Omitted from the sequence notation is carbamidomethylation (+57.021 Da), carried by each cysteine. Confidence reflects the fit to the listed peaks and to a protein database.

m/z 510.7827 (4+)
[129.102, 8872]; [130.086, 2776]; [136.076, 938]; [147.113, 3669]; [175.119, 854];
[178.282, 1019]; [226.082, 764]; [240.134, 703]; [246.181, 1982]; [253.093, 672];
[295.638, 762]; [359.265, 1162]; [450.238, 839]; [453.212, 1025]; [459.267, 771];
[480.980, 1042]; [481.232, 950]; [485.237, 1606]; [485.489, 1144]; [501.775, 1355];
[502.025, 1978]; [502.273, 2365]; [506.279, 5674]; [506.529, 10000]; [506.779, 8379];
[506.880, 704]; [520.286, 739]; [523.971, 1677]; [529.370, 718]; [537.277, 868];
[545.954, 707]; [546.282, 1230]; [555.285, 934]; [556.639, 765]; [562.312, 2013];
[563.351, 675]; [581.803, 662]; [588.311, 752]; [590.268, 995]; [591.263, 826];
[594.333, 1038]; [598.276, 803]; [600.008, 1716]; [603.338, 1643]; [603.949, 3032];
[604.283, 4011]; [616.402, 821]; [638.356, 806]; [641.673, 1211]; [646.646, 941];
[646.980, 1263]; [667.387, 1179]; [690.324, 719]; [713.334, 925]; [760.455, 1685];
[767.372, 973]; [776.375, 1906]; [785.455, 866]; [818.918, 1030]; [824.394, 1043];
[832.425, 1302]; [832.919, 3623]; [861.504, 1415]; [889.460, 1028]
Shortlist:
1) QNLDHVKESKTGSSGIIVK - very strong
Backbone bonds with an ion: 12 of 18; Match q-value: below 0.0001; Protein: Piwi-like protein 1 (Piwil1, Q9JMB7); Precursor neutral mass: 2039.102 Da; Order not shown by the fragments: Q1-N2, H5-V6, E8-K10, G12-S13, G15-I16
Ions assigned:
ion	m/z
y1-18	129.102
y1-17	130.086
y1	147.113
b2-17	226.082
y2	246.181
int(DH)	253.093
b5-18^2	295.638
y3	359.265
b4-18	453.212
prec-18^4	506.279
prec-17^4	506.529
prec-17^4 13C	506.779
y15^3	523.971
y5	529.370
y16^3	562.312
b5-18	590.268
y12-18^2	594.333
y17^3	600.008
y12^2	603.338
y6	616.402
y13^2	667.387
b6-17	690.324
y8	760.455
b15-17^2	776.375
y15^2	785.455
b16-18^2	832.425
b16-17^2	832.919
y9	861.504
b17-17^2	889.460

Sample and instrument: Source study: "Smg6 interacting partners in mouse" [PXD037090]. The specimen is from Mus musculus. The study asks how the NMD endonuclease SMG6 acts in male germ cells and whether it links to the chromatoid body and the piRNA pathway. Testis lysates from adult mice were immunoprecipitated with anti-SMG6, anti-SMG7 or rabbit IgG control, and the bound proteins were identified by mass spectrometry. Sample details: material: chromatoid body from testis; genotype: control (Smg6 floxed, Ngn3-Cre negative); extract: DDX4 immunoprecipitation (chromatoid body isolation). The protease here was trypsin. Instrument: LTQ Orbitrap Elite (fragmentation by HCD).